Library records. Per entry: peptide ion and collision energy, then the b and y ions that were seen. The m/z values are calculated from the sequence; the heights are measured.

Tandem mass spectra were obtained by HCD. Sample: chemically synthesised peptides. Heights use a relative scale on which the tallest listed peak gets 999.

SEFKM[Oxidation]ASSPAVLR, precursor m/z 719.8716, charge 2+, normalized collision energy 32
175.119 135 y1
217.082 349 b2
288.203 79 y2
364.150 136 b3
387.271 31 y3
458.309 8 y4
492.245 92 b4
538.300 401 y10++
555.361 275 y5
611.834 436 y11++
639.281 107 b5
642.393 267 y6
676.356 23 y12++
710.318 63 b6
729.425 568 y7
797.350 26 b7
800.462 999 y8
947.498 703 y9
1052.472 10 b10
1075.593 93 y10
1222.661 31 y11

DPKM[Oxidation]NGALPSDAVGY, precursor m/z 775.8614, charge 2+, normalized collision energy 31
182.081 326 y1
213.087 41 b2
239.103 468 y2
338.171 169 y3
341.182 95 b3
365.663 33 b7++
409.208 24 y4
422.205 82 b8++
470.731 43 b9++
488.217 42 b4
514.247 74 b10++
524.235 9 y5
571.761 326 b11++
602.260 37 b5
607.280 343 b12++
611.267 10 y6
656.814 59 b13++
659.282 38 b6
708.320 585 y7
730.319 246 b7
821.404 82 y8
843.403 999 b8
940.456 14 b9
1027.488 52 b10
1142.515 36 b11
1213.552 183 b12
1312.620 31 b13
1369.642 13 b14

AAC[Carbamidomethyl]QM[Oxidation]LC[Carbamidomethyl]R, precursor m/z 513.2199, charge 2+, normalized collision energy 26
143.081 156 b2
175.119 107 y1
303.112 159 b3
335.150 186 y2
362.167 28 y5++
431.171 35 b4
442.183 999 y6++
448.234 164 y3
477.701 213 y7++
578.206 43 b5
595.269 284 y4
691.290 33 b6
723.328 388 y5
851.321 11 b7
883.358 311 y6
954.395 8 y7

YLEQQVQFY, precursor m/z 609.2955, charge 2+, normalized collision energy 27
182.081 999 y1
277.155 91 b2
329.150 487 y2
534.256 80 b4
662.314 259 b5
761.383 310 b6
889.441 205 b7
1036.510 100 b8

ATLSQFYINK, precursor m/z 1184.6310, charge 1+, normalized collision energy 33
147.113 73 y1
173.092 81 b2
261.156 623 y2
286.176 112 b3
373.208 219 b4
374.240 489 y3
501.267 300 b5
537.303 999 y4
648.335 654 b6
684.372 638 y5
811.398 325 b7
812.430 139 y6
899.462 237 y7
924.483 153 b8
1012.546 139 y8

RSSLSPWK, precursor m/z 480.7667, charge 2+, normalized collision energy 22
147.113 627 y1
314.674 111 b6++
333.192 98 y2
407.714 66 b7++
430.245 380 y3
444.257 111 b4
517.277 74 y4
531.289 795 b5
628.341 43 b6
804.425 52 y7
814.421 999 b7